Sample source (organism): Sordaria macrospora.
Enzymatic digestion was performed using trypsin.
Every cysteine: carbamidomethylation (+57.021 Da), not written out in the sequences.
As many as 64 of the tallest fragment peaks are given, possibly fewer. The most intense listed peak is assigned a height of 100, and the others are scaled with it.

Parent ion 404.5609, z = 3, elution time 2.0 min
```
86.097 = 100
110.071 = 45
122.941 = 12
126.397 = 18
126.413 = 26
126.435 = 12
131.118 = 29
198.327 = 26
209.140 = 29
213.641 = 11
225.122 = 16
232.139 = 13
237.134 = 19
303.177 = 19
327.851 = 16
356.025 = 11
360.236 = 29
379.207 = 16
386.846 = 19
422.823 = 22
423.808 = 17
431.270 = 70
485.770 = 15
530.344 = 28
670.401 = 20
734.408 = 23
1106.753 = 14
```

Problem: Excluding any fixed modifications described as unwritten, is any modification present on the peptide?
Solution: Yes. To be listed: oxidation on M6.

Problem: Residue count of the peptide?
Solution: 11 residues in total.

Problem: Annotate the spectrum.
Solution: y3 = 360.24, y4 = 431.27, y5 = 530.34, y7 = 734.41, y9++ = 485.77, b3 = 379.21, y7-CH4SO = 670.40, b2-NH3 = 225.12, HV-CO internal = 209.14, HV internal = 237.13, immonium L/I = 86.10, immonium H = 110.07

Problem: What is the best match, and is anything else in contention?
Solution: LQHVGM[Oxidation]VAGRK [99%]

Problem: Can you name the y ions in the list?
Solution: y3, y4, y5, y7 and y9.

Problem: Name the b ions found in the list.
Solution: b3.

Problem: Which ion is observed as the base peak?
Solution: Identity of m/z 86.097: immonium L/I - the immonium ion of leucine or isoleucine.

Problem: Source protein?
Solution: Fatty acid synthase subunit beta (SMACR_00840, A0A8S8ZKQ6), residues 1656 to 1666.